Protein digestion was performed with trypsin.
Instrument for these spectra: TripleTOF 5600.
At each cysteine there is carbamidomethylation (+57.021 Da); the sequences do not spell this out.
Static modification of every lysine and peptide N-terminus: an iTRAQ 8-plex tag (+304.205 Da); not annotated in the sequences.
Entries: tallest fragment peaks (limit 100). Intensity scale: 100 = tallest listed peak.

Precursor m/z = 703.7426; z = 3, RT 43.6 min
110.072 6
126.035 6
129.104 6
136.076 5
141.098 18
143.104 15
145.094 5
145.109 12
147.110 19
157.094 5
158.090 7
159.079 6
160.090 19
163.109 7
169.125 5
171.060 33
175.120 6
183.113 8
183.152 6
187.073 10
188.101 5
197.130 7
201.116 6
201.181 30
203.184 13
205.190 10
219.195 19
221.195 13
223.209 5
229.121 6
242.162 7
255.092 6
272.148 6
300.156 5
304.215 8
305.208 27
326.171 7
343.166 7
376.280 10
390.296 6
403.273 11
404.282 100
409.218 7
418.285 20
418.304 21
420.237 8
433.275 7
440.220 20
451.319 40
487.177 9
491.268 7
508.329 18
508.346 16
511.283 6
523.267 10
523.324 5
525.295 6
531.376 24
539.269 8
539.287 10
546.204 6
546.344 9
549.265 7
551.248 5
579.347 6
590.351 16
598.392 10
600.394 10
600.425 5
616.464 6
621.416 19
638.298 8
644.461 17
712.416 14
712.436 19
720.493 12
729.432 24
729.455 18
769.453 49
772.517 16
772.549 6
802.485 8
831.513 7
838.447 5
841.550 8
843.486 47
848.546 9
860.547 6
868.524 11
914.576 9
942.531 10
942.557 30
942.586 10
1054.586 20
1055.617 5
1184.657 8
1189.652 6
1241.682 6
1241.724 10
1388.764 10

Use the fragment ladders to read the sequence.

Precursor (3+) at m/z 703.7426: neutral mass 2108.206 Da.

Here is the y series, read from the C-terminus and starting from water plus a proton (19.018):
y1 451.319: +432.301 = K(+304.21)
y2 598.392: +147.073 = F
y? 712.436: +114.044 = tentatively N, or G + G
y? 769.453: +57.017 = G
y? 868.524: +99.071 = V
y? 1054.586: +186.062 = maybe W, or A + D, or E + G; order not shown
Step from the last y ion to MH+: 1054.63 = a gap (residues unknown)

The b-ion series, read from the N-terminus, with a start of 1.007 (one proton):
b1 404.282: +403.275 = V with the terminal +304.21
b3 600.394: +196.112 = maybe P + V; order not shown
b4 729.455: +129.061 = E
b5 843.486: +114.031 = N
b6 942.557: +99.071 = V
b? 1241.724: +299.167 = maybe L/I + W; order not shown

Between the cleavages of b 942.557 and y 1054.586, by the precursor mass: 113.08 = L/I

So far the sequence reads V[196.112]ENVL[186.062]VG[114.044]FK, with masses in place of the unread parts. Read L as L or I.

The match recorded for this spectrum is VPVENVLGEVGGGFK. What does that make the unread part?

196.112 Da is PV, whose residues add up to 196.121.
186.062 Da is GE, whose residues add up to 186.064.
114.044 Da is GG, whose residues add up to 114.043.
Whole peptide: calculated 2108.209 Da, measured 2108.206.

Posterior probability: 0.99
Annotated peaks: {"451.319": "y1", "598.392": "y2", "712.436": "y4", "769.453": "y5", "868.524": "y6", "1054.586": "y8", "404.282": "b1", "600.394": "b3", "729.455": "b4", "843.486": "b5", "942.557": "b6", "1241.724": "b9", "376.280": "a1", "300.156": "int. LGE", "326.171": "int. PVE", "539.287": "int. PVENV"}